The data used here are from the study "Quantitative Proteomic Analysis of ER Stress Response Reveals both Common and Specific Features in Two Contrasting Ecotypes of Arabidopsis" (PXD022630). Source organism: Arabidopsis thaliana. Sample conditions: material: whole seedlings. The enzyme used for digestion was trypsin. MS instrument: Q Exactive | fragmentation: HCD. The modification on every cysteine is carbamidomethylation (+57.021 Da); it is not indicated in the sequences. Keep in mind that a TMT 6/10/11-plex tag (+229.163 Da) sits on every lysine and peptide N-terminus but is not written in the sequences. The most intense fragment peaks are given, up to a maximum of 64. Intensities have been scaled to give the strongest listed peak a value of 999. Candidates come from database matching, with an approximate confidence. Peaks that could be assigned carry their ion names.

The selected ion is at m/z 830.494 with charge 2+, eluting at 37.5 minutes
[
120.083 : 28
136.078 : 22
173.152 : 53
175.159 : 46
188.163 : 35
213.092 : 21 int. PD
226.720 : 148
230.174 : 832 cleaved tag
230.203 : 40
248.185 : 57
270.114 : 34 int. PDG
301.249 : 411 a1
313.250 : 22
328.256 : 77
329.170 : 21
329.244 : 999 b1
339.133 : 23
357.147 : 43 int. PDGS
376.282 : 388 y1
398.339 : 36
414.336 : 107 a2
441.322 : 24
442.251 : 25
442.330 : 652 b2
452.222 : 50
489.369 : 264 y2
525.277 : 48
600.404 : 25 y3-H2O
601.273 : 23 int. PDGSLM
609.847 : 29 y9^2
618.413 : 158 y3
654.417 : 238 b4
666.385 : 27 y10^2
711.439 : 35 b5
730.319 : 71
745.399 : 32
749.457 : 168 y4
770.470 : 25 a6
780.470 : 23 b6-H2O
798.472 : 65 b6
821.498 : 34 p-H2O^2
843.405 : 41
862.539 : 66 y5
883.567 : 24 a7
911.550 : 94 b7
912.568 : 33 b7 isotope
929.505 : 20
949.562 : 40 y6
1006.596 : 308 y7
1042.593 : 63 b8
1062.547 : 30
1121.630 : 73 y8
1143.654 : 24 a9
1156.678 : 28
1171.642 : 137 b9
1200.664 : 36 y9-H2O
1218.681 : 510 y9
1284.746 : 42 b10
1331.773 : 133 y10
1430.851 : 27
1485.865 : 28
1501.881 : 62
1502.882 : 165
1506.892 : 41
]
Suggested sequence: VLPDGSLMEIK
How sure: fairly high, 90%
Other candidates: n/a
Modifications: only the fixed ones
Chemical formula: C69[13C]8H132N14[15N]2O21S
Monoisotopic mass: 1658.9683 Da
Explained intensity: 83%
Bonds covered: 10 of 10
Order not shown by the fragments: none